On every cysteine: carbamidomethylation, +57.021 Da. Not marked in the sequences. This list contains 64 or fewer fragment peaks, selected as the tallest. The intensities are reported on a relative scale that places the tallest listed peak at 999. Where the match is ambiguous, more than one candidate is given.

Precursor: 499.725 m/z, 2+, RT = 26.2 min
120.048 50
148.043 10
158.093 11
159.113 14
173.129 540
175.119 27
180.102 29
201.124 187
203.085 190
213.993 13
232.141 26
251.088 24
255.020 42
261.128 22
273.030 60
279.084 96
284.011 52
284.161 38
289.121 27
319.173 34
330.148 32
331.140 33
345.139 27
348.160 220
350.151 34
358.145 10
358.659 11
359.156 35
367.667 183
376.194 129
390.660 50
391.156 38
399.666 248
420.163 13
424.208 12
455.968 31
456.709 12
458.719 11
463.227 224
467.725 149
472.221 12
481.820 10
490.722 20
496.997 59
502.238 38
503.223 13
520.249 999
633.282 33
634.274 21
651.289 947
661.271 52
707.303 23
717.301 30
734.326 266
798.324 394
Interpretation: SLM(ox)MGSGSGR (confident, 99%)
Molecular formula: C37H67N13O15S2 | Theoretical neutral mass: 997.4321 Da | Matched intensity: 85% | Cleavages seen: 8 of 9 | From protein: TLD domain-containing protein 2 (TLDC2, A0PJX2) | Taxon: Homo sapiens | Neutral mass: 997.435 Da
Fragment matches:
y1-NH3 158.093
a2 173.129
y1 175.119
b2 201.124
y2 232.141
internal-M(ox)M-CO 251.088
internal-LM(ox) 261.128
internal-M(ox)M 279.084
b3-CH4SO 284.161
y3 319.173
b3-H2O 330.148
b3 348.160
y8-CH4SO 2+ 367.667
y4 376.194
y8-H2O 2+ 390.660
y8-NH3 2+ 391.156
y8 2+ 399.666
y5 463.227
parent-CH4SO 2+ 467.725
b5-CH4SO 472.221
parent-H2O 2+ 490.722
y6-H2O 502.238
y6-NH3 503.223
y6 520.249
y7-H2O 633.282
y7 651.289
y8-CH4SO 734.326
y8 798.324

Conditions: Species of origin: Homo sapiens. Fragmentation was carried out by HCD.